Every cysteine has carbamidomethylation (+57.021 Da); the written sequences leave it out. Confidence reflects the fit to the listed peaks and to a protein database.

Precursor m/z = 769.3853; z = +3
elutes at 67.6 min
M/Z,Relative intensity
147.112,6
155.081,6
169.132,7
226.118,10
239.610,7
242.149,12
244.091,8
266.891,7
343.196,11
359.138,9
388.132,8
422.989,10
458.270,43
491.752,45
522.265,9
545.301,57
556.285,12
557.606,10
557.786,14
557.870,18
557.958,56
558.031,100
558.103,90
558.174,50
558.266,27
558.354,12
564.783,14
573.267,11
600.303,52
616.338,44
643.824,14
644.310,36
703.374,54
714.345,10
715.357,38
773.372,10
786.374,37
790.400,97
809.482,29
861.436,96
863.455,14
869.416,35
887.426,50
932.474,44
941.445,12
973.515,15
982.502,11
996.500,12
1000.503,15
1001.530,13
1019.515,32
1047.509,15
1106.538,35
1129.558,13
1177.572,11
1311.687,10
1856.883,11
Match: PAGPSYAAATLQASSAASSASPVSR isolated at M+1
Probability: 90%
PTMs: none; Formula: C97H157N29O36; Theoretical neutral mass: 2304.1346 Da; Intensity explained: 49%; Bond coverage: 16 of 24; Stretches of unproven order: P1-G3, P4-Y6, P22-R25
Assignments: 458.27 y(4)+, 545.30 y(5)+, 616.34 y(6)+, 703.37 y(7)+, 790.40 y(8)+, 861.44 y(9)+, 932.47 y(10)+, 1019.52 y(11)+, 1106.54 y(12)+, 1177.57 y(13)+, 226.12 b(3)+, 573.27 b(6)+, 644.31 b(7)+, 786.37 b(9)+, 887.43 b(10)+, 1000.50 b(11)+, 773.37 y(8)-NH3+, 869.42 b(10)-H2O+, 982.50 b(11)-H2O+, 155.08 int. GP, 242.15 int. LQ, 343.20 int. TLQ

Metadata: The sample was sourced from Homo sapiens. Sample conditions: strain: NB4; material: cells; medium: RPMI-1640; method: label-free nanoLC-MS/MS, Q Exactive, Top10 HCD. MS2 fragmentation method: HCD.